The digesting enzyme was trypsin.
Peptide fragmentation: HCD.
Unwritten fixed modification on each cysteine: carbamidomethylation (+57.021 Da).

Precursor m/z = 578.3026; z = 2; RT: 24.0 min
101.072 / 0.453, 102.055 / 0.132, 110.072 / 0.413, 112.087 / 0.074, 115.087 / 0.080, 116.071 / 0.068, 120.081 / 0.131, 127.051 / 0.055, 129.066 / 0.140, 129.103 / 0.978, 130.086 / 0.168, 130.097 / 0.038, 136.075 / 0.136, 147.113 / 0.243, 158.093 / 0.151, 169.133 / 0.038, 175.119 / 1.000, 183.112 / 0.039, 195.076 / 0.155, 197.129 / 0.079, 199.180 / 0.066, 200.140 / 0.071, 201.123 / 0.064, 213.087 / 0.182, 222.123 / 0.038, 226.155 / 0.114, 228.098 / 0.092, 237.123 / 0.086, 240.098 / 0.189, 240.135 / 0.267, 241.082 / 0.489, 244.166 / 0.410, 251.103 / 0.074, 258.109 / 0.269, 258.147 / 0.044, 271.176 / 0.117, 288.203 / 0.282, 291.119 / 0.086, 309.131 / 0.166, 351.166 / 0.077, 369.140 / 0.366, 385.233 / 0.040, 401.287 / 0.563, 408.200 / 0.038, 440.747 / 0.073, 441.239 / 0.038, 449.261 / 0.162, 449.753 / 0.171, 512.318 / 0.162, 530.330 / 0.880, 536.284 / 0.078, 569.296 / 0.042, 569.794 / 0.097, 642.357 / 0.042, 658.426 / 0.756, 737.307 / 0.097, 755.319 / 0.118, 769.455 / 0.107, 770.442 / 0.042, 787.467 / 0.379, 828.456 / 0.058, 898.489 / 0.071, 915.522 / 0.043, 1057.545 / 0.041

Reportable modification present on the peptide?
Yes: cyclisation to pyroglutamate on the N-terminus.

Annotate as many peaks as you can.
101.072 immonium Q, 102.055 immonium E, 112.087 immonium R-NH3, 158.093 y1-NH3, 175.119 y1, 213.087 a2, 240.098 internal EQ-H2O, 240.135 internal EK-H2O, 241.082 b2, 258.109 internal EQ, 258.147 internal EK, 271.176 y2-NH3, 288.203 y2, 369.140 b3, 385.233 y6-H2O++, 401.287 y3, 449.261 y7-H2O++, 449.753 y7-NH3++, 512.318 y4-H2O, 530.330 y4, 569.296 p-H2O++, 569.794 p-NH3++, 658.426 y5, 737.307 b6-H2O, 755.319 b6, 769.455 y6-H2O, 770.442 y6-NH3, 787.467 y6, 915.522 y7

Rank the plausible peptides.
(pyro)-QEQEKELLR
Confidence in the match: firm, 99%

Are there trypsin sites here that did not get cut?
Yes, 1: after K5.

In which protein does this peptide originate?
RNA polymerase-associated protein CTR9 homolog (CTR9, Q6PD62), residues 845 to 853.

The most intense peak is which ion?
The peak at m/z 175.119 comes from y1, that is, the last residue (R), charge 1+.